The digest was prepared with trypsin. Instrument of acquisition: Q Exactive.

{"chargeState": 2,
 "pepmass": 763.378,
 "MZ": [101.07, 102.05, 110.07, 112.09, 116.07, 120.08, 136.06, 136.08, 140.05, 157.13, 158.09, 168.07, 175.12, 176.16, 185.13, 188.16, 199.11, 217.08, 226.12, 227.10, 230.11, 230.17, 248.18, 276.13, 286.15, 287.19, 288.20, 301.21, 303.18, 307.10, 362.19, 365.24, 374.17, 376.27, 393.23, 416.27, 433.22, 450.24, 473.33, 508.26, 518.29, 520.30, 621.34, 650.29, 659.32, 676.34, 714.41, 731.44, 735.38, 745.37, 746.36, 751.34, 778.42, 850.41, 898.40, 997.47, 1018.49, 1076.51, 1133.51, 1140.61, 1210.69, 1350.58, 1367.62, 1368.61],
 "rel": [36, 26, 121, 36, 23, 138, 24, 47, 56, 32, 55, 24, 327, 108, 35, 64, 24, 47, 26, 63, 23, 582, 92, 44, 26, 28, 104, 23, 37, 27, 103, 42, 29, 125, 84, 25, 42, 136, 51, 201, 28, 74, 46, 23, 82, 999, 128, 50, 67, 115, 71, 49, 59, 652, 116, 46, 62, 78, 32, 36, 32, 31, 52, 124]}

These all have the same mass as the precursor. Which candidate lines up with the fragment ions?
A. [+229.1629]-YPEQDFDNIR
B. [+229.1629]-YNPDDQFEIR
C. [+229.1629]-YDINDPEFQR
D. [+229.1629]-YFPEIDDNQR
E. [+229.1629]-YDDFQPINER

Option C: [+229.1629]-YDINDPEFQR. b and y ions with a match: 4 for A, 4 for B, 12 for C, 4 for D and 6 for E.

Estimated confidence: 99%
Ions assigned:
676.34	y5
850.41	b5
230.17	intact tag
175.12	y1
508.26	b2
120.08	immonium F
450.24	y3
393.23	b1
659.32	y5-NH3
1076.51	b7
735.38	b4
227.10	internal PE
1018.49	y8
158.09	y1-NH3
136.08	immonium Y
621.34	b3
276.13	internal FQ
433.22	y3-NH3
365.24	a1
303.18	y2
101.07	immonium Q
112.09	immonium R-NH3
1133.51	y9
374.17	internal PEF
286.15	y2-NH3
102.05	immonium E
199.11	internal PE-CO